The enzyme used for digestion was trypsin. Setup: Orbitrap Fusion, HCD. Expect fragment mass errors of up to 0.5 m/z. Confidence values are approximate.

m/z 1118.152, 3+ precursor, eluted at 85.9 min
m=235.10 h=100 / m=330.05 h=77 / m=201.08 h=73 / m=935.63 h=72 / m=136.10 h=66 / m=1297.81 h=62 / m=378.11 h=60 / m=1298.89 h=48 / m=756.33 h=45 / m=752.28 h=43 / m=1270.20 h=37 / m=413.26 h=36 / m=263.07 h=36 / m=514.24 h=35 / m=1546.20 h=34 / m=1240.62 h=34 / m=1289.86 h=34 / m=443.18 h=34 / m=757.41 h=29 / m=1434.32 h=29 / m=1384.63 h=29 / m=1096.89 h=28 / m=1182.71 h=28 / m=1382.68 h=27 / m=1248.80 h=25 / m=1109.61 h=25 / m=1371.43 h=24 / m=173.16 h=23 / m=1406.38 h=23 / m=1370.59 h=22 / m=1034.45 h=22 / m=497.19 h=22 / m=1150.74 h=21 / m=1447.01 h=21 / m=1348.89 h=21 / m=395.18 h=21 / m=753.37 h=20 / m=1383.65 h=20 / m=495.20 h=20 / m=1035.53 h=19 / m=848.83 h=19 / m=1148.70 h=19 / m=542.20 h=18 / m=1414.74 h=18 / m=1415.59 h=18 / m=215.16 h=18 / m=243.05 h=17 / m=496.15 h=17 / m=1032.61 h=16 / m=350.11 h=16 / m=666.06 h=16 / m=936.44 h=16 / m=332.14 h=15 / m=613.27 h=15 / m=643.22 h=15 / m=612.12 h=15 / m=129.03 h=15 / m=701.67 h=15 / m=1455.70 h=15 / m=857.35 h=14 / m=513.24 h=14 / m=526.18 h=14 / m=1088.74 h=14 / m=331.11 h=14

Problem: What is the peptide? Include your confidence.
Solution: YVDFSYVDGNEYVFM(+15.99)DKEDYTPYTFTK (very strong, 99%)

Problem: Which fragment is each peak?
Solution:
y1-H2O	129.03
immonium Y	136.10
a2	235.10
b2	263.07
y5²⁺	330.05
a3	350.11
b3	378.11
y3	395.18
a4	497.19
b5	612.12
y6	756.33
y7	857.35
y16²⁺	1032.61
y17²⁺	1096.89
b18²⁺	1109.61
y19²⁺	1182.71
b20²⁺	1248.80
y21²⁺	1289.86
y22²⁺	1371.43
y23²⁺	1414.74

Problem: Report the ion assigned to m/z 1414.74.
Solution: m/z 1414.74 corresponds to y23²⁺, i.e. the last 23 residues (SYVDGNEYVFMDKEDYTPYTFTK), charge 2+.

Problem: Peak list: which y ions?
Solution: y3, y5, y6, y7, y16, y17, y19, y21, y22 and y23.

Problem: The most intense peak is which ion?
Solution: m/z 235.10 is labelled a2, which refers to the first 2 residues (YV), charge 1+, minus CO.

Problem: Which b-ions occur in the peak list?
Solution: b2, b3, b5, b18 and b20.